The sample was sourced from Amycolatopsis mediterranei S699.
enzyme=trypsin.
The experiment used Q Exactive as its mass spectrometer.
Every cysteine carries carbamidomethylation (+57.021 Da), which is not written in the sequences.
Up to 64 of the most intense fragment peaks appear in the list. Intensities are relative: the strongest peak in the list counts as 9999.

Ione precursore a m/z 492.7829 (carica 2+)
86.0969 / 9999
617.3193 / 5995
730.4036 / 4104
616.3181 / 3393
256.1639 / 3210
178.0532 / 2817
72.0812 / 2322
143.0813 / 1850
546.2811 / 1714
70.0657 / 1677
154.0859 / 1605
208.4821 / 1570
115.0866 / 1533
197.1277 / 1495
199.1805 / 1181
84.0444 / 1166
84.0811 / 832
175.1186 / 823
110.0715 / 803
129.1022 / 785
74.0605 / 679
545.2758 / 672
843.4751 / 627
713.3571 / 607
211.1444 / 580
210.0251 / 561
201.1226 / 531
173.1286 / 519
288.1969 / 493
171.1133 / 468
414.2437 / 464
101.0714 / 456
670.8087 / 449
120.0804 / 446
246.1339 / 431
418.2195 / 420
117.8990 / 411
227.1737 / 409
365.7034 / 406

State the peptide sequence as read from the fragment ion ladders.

The precursor m/z of 492.7829 at charge 2+ translates to a neutral mass of 983.551 Da.

The y-ion series, read from the C-terminus, with a start of 19.018 (water plus a proton):
y1 175.1186: +156.1008 = R
y? 545.2758: +370.1572 = an unresolved gap
y? 616.3181: +71.0423 = A
What remains between the final y ion and the whole peptide (MH+)? 368.24 = an unresolved gap

Stepping through the b ions from the N-terminus, beginning from a proton (1.007):
b2 143.0813: +142.0740 = perhaps A + A
b3 256.1639: +113.0826 = L/I

From b 256.1639, y 616.3181 and the neutral mass: 113.08 = L/I

Combined: [142.0740]LLA[370.1572]R. These steps give only the mass of each gap. I and L are not distinguished.

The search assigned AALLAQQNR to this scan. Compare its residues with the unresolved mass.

Gap 142.0740 -> AA (142.074)
Gap 370.1572 -> QQN (370.160)
Whole peptide: calculated 983.551 Da, measured 983.551.

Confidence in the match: confident, 99%
Ions assigned: immonium Q-NH3 (84.0444), immonium L/I (86.0969), immonium Q (101.0714), a2 (115.0866), b2 (143.0813), y1 (175.1186), b3 (256.1639), y4 (545.2758), y5 (616.3181)